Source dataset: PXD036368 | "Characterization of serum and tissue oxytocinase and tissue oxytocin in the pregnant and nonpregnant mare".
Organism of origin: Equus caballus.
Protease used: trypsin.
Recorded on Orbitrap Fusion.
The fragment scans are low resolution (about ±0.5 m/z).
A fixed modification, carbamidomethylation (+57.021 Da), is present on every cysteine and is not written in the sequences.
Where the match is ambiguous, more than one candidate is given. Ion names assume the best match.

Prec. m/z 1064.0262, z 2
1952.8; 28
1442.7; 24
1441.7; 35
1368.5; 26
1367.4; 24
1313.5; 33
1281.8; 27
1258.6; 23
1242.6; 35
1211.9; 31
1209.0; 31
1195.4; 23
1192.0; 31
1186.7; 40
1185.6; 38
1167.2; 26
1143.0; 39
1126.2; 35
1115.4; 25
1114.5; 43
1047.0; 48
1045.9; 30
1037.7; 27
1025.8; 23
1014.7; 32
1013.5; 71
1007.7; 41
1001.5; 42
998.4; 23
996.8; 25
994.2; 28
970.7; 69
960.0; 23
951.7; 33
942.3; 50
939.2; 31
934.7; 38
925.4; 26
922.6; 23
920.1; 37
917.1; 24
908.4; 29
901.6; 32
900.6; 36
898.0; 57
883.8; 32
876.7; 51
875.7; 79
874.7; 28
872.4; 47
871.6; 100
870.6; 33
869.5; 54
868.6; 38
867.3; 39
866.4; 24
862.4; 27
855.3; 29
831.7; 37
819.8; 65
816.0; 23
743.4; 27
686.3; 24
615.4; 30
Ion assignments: 615.4 [y5+], 686.3 [b6+], 743.4 [y6+], 925.4 [b8-NH3+], 942.3 [b8+], 1001.5 [y8+], 1013.5 [b9+], 1014.7 [b9+ iso1], 1114.5 [y9+], 1115.4 [y9+ iso1], 1185.6 [y10+], 1313.5 [y11+], 1441.7 [y12+], 1442.7 [y12+ iso1], 1952.8 [b17+]
Sequences that fit: {"DSNQQLQQALEEQAQLQR": 0.99}
Elemental formula: C86H143N29O34
Calculated monoisotopic mass: 2126.0352 Da
Matched intensity: 23%
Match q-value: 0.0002
Protein's organism: Equus caballus
Observed mass: 2126.038 Da